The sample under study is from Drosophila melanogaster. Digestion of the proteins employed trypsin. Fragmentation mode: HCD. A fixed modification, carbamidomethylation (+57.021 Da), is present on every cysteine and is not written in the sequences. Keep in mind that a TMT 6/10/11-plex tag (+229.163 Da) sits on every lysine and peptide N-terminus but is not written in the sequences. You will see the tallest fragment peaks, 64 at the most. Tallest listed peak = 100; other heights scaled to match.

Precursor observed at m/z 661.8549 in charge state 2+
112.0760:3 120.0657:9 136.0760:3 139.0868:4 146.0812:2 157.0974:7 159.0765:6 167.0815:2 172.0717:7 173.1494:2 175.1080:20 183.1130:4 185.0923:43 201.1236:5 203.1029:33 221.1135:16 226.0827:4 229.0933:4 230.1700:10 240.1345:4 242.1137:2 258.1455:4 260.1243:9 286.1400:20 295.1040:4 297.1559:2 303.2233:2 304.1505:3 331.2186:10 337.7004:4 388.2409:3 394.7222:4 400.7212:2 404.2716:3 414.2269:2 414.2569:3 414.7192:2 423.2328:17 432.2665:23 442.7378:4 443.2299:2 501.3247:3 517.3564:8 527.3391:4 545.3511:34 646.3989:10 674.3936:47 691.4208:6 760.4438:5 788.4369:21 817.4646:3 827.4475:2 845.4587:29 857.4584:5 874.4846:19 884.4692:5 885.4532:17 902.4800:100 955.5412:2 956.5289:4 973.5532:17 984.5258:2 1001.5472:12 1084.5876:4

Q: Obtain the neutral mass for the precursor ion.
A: By the relation M = (m/z − 1.00728) × 2, M is 1321.695 Da.

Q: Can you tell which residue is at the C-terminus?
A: Threonine, i.e. T.

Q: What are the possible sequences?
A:
- TTLENGGVTTT (prob. 99%)

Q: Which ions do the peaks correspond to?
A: b7 = 902.4800; b4 = 674.3936; b3 = 545.3511; y2-H2O = 203.1029; b6 = 845.4587; b2 = 432.2665; b5 = 788.4369; a7 = 874.4846; a8 = 973.5532; b7-NH3 = 885.4532; y2 = 221.1135; b8 = 1001.5472; b1 = 331.2186; intact tag = 230.1700; a4 = 646.3989; y1 = 120.0657; a3 = 517.3564; internal-GV = 157.0974; internal-NG = 172.0717; b7-H2O = 884.4692; internal-VT = 201.1236; a5 = 760.4438; internal-VT-H2O = 183.1130; b9-H2O = 1084.5876; internal-GVT-H2O = 240.1345; internal-GVT = 258.1455; internal-NGG = 229.0933; b3-H2O = 527.3391; b2-H2O = 414.2569; a6 = 817.4646; a2 = 404.2716; y3-H2O = 304.1505; b6-H2O = 827.4475; b8-NH3 = 984.5258; a1 = 303.2233

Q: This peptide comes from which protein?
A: Very long-chain specific acyl-CoA dehydrogenase, mitochondrial (CG7461-RB, C9QPI7), residues 628 to 638; number of other genes with the same peptide: 1.

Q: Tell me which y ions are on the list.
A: y1 and y2.

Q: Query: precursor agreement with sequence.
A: Expected m/z 661.8537; deviation +1.8 ppm.

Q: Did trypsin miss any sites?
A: No.